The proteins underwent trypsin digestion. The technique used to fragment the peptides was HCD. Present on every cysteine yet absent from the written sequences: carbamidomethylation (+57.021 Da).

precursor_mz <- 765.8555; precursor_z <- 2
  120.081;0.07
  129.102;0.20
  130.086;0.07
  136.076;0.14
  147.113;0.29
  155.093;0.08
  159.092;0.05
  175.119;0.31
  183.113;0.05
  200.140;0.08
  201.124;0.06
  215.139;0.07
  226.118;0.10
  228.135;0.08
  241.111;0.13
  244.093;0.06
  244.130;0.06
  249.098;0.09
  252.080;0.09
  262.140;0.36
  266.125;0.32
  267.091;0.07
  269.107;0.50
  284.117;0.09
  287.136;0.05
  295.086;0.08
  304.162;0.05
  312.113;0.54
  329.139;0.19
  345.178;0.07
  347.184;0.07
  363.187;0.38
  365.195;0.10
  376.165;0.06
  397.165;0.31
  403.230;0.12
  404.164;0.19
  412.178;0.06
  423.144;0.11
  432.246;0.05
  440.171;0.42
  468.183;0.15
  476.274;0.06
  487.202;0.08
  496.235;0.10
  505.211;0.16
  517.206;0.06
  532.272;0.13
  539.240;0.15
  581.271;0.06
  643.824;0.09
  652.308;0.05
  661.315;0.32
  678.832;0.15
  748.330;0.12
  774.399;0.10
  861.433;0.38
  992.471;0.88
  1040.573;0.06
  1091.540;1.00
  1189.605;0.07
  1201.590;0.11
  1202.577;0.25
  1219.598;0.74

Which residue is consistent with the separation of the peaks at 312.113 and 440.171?
Measured gap 128.058 versus residue mass 128.059: a match to glutamine (Q).

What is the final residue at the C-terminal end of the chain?
R, that is, arginine.

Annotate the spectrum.
175.119 → y1 +R
304.162 → y2 +E
403.230 → y3 +V
532.272 → y4 +E
661.315 → y5 +E
774.399 → y6 +I
861.433 → y7 +S
992.471 → y8 +M
1091.540 → y9 +V
1219.598 → y10 +Q
678.832 → y11++ +H
312.113 → b2 +(carb)-MH
440.171 → b3 +Q
539.240 → b4 +V
287.136 → y2-NH3
1201.590 → y10-H2O
1202.577 → y10-NH3
423.144 → b3-NH3
284.117 → a2
412.178 → a3
183.113 → SI-H2O internal
200.140 → QV-CO internal
201.124 → SI internal
228.135 → QV internal
266.125 → HQ internal
365.195 → HQV internal
487.202 → EEVE internal
496.235 → HQVM internal

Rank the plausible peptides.
(carb)-MHQVMSIEEVER
Certainty: near certain

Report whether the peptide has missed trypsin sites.
No, none.

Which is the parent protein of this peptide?
Charged multivesicular body protein 6 (CHMP6, Q96FZ7), residues 114 to 125.

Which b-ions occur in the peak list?
b2, b3 and b4.